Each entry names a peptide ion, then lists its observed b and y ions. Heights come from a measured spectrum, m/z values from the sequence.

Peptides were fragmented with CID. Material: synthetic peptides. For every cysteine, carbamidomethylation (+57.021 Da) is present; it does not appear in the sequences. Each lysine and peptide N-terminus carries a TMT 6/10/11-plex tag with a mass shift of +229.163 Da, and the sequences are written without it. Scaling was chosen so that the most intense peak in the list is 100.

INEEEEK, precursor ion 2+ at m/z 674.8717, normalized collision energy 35
343.254	39	b1+
376.276	62	y1+
446.727	6	y5++
457.297	27	b2+
505.318	47	y2+
586.340	42	b3+
634.361	52	y3+
715.382	37	b4+
763.404	44	y4+
844.425	45	b5+
892.446	23	y5+
973.468	53	b6+
1006.489	100	y6+

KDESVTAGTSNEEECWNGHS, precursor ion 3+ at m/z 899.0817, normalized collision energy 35
294.218	2	b1++
300.130	4	y3+
351.731	49	b2++
380.645	2	y6++
414.173	13	y4+
416.252	28	b3++
445.167	4	y7++
459.768	28	b4++
509.688	45	y8++
559.827	72	b6++
574.209	2	y9++
587.428	13	b1+
595.345	51	b7++
600.253	15	y5+
623.856	57	b8++
631.231	21	y10++
674.380	49	b9++
702.455	30	b2+
717.896	26	b10++
725.270	6	y12++
753.781	9	y13++
760.283	40	y6+
774.917	38	b11++
789.300	15	y14++
831.498	15	b3+
839.824	100	y15++
889.326	4	y7+
903.960	38	b13++
918.530	11	b4+
932.874	6	y17++
968.481	96	b14++
1017.598	32	b5+
1018.368	36	y8+
1048.496	70	b15++
1054.909	2	y19++
1118.646	23	b6+
1141.536	45	b16++
1147.411	15	y9+
1189.683	34	b7+
1198.557	72	b17++
1227.068	81	b18++
1246.704	15	b8+
1261.454	38	y10+
1347.752	6	b9+
1348.486	23	y11+
1434.784	4	b10+
1449.534	11	y12+
1506.555	21	y13+
1577.592	9	y14+
1678.640	11	y15+
1864.740	2	y17+
1993.783	2	y18+

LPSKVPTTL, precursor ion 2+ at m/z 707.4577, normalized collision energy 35
343.254	44	b1+
431.250	6	y4+
442.802	19	b4++
492.336	48	b5++
527.339	2	b3+
530.318	2	y5+
536.334	9	y8++
540.863	2	b6++
591.387	16	b7++
641.910	34	b8++
884.597	6	b4+
887.576	2	y6+
974.608	2	y7+
983.665	18	b5+
1071.661	100	y8+

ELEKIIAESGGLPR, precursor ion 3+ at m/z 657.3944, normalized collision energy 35
272.172	6	y2+
359.213	12	b1+
442.277	2	y4+
472.297	6	b2+
479.802	35	b4++
499.299	8	y5+
536.344	54	b5++
586.331	43	y6+
592.886	75	b6++
601.339	20	b3+
628.405	46	b7++
685.422	35	y11++
692.926	60	b8++
715.373	17	y7+
736.442	14	b9++
749.943	14	y12++
764.953	14	b10++
786.410	43	y8+
793.464	100	b11++
806.485	40	y13++
850.006	34	b12++
898.532	20	b13++
899.495	46	y9+
1012.579	9	y10+
1071.681	3	b5+

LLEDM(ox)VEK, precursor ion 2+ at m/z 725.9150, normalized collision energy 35
343.254	30	b1+
376.276	35	y1+
456.338	19	b2+
505.318	14	y2+
585.381	36	b3+
604.387	11	y3+
700.408	100	b4+
751.422	49	y4+
847.443	4	b5+
866.449	17	y5+
946.512	9	b6+
995.492	16	y6+
1075.554	21	b7+
1108.576	21	y7+

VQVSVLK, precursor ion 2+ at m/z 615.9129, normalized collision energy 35
329.239	60	b1+
376.276	50	y1+
457.297	88	b2+
489.360	63	y2+
556.366	48	b3+
588.428	24	y3+
643.398	36	b4+
675.460	100	y4+
742.466	34	b5+
774.529	55	y5+
855.550	34	b6+
902.587	81	y6+

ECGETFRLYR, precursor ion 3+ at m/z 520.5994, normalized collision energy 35
175.119	8	y1+
304.187	1	y4++
338.182	7	y2+
359.213	10	b1+
377.722	5	y5++
428.245	100	y6++
451.266	16	y3+
492.767	3	y7++
555.266	12	b7++
576.265	13	b3+
601.293	22	y9++
611.808	14	b8++
693.340	43	b9++
705.307	44	b4+
806.355	8	b5+
953.424	1	b6+

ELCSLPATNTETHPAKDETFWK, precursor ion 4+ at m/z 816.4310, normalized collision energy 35
359.213	3	b1+
376.276	7	y1+
472.297	3	b2+
527.774	4	y6++
562.355	7	y2+
572.987	5	y10+++
606.670	6	y11+++
632.328	4	b3+
649.684	5	y12+++
683.367	4	y13+++
706.403	1	y7++
709.423	5	y3+
719.360	12	b4+
721.381	6	y14+++
737.061	5	b16+++
741.922	9	y8++
755.063	8	y15+++
775.403	10	b17+++
778.743	5	y16+++
790.448	100	y9++
810.471	2	y4+
832.444	27	b5+
842.414	6	b13++
848.788	2	y18+++
852.100	7	b19+++
858.977	9	y10++
877.799	2	y19+++
901.123	7	b20+++
909.501	20	y11++
926.459	2	b15++
929.496	2	b6+
931.142	2	y20+++
939.514	6	y5+
963.149	5	b21+++
968.837	1	y21+++
974.022	8	y12++
1000.534	5	b7+
1024.546	8	y13++
1054.541	2	y6+
1081.568	9	y14++
1101.581	9	b8+
1132.092	9	y15++
1167.610	3	y16++
1215.624	8	b9+
1216.137	6	y17++
1445.714	3	b11+
1546.762	3	b12+
1579.888	1	y9+

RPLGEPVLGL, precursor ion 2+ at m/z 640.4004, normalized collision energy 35
302.207	5	y3+
386.271	7	b1+
391.740	17	b5++
440.266	21	b6++
489.800	70	b7++
498.329	14	y5+
546.342	100	b8++
574.853	56	b9++
596.408	3	b3+
653.430	4	b4+
782.472	30	b5+
879.525	1	b6+
894.529	6	y9+
978.593	33	b7+
1091.677	7	b8+
1148.699	3	b9+

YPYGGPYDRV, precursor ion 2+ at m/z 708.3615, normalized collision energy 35
274.187	16	y2+
393.234	45	b1+
490.286	2	b2+
512.248	2	y9++
649.330	20	y5+
653.350	9	b3+
763.373	6	y7+
767.393	13	b5+
926.437	3	y8+
1023.489	100	y9+
1027.509	5	b7+
1142.536	32	b8+

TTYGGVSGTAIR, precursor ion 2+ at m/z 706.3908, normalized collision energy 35
288.203	5	y2+
302.674	13	y6++
331.218	33	b1+
359.240	5	y3+
432.266	33	b2+
460.288	5	y4+
517.309	18	y5+
595.329	33	b3+
604.341	31	y6+
652.350	33	b4+
709.372	21	b5+
760.431	26	y8+
808.440	62	b6+
817.453	79	y9+
895.472	33	b7+
952.494	15	b8+
980.516	87	y10+
1053.541	26	b9+
1081.564	100	y11+
1124.578	49	b10+
1237.663	49	b11+

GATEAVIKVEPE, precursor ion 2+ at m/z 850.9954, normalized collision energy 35
358.229	1	b2+
588.319	4	b4+
614.887	22	b8++
659.356	4	b5+
664.421	22	b9++
728.942	100	b10++
758.425	6	b6+
777.469	4	b11++
830.482	4	y5+
871.509	4	b7+
943.566	3	y6+
1042.635	1	y7+
1113.672	3	y8+
1228.767	1	b8+
1456.878	1	b10+